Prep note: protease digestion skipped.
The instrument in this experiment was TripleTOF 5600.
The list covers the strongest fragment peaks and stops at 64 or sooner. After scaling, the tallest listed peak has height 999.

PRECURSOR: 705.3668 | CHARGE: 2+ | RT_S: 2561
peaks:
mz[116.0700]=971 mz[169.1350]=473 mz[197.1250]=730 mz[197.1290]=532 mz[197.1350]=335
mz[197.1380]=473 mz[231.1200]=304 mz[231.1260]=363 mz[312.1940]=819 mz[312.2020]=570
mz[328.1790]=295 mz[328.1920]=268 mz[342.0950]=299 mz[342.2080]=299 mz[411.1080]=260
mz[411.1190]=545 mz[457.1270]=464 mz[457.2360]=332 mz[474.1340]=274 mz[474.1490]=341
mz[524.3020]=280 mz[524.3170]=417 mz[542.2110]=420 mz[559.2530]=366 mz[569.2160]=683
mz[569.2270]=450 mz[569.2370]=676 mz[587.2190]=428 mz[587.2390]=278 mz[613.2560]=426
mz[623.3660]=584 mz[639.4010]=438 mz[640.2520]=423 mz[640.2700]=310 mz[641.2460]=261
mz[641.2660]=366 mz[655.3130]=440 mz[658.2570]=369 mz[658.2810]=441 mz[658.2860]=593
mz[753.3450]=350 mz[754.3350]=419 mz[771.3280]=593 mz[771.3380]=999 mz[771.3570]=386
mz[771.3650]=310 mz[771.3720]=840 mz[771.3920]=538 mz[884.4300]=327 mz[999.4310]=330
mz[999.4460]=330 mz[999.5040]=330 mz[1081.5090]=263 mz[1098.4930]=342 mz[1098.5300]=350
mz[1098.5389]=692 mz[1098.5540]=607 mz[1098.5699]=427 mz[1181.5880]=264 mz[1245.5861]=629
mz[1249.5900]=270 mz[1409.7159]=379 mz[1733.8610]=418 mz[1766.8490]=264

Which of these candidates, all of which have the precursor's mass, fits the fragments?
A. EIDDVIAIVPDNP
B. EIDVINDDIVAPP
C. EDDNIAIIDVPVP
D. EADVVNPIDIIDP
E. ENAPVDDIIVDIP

C. Matched b and y fragment ions: 1 for A, 2 for B, 9 for C, 1 for D and 2 for E.

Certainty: secure, 99%
Annotation: 116.0700 (y1), 312.1940 (y3), 569.2160 (b5-H2O), 197.1290 (y2-H2O), 457.1270 (b4-NH3), 640.2520 (b6-H2O), 754.3350 (b7-NH3), 771.3570 (b7), 1409.7159 (precursor), 658.2570 (b6), 1098.5300 (b10), 753.3450 (b7-H2O), 474.1490 (b4), 999.4460 (b9), 884.4300 (b8), 342.0950 (b3-H2O), 342.2080 (int(IID)), 587.2390 (b5), 328.1920 (int(IDV)), 1081.5090 (b10-NH3), 641.2460 (b6-NH3)